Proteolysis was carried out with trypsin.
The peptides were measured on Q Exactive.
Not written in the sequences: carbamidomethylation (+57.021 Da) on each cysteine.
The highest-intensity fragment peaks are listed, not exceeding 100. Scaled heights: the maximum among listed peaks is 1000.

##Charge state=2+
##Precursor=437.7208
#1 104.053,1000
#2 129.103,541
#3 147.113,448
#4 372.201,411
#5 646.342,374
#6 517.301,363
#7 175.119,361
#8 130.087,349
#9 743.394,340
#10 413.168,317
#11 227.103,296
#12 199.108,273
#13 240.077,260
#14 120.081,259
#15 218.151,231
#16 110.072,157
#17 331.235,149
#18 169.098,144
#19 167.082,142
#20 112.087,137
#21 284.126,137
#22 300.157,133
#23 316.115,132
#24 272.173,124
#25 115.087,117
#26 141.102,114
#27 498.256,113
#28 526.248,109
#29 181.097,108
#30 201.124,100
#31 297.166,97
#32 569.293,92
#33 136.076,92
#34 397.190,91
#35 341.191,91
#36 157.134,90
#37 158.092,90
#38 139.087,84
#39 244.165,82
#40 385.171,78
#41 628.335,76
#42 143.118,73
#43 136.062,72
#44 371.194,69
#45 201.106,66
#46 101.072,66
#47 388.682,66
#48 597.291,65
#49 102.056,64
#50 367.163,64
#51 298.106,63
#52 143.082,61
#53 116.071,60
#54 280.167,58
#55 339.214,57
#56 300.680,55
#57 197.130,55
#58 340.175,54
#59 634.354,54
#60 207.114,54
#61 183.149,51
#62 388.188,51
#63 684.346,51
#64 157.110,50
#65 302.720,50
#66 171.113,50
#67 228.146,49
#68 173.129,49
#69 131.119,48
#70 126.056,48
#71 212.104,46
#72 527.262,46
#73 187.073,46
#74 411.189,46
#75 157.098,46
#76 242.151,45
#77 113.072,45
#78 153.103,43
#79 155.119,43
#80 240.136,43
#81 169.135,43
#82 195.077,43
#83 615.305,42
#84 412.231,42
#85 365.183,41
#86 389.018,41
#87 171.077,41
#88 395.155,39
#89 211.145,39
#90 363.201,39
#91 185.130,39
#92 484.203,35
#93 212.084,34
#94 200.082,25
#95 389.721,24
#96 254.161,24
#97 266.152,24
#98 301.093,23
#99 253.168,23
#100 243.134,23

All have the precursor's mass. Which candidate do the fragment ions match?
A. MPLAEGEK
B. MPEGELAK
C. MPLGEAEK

B, that is, MPEGELAK. b and y ions that find a matching peak: 4 for A, 7 for B and 4 for C.

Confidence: very strong
Labelled peaks: immonium E at 102.056 | immonium M at 104.053 | y1-H2O+ at 129.103 | y1-NH3+ at 130.087 | y1+ at 147.113 | a2+ at 201.106 | y2-NH3+ at 201.124 | y2+ at 218.151 | internal-PEG at 284.126 | internal-EGE-H2O at 298.106 | internal-GEL at 300.157 | internal-EGE at 316.115 | y3+ at 331.235 | internal-GELA at 371.194 | y7++ at 372.201 | internal-PEGE at 413.168 | y5+ at 517.301 | internal-PEGEL at 526.248 | internal-PEGELA at 597.291 | y6-H2O+ at 628.335 | y6+ at 646.342 | y7+ at 743.394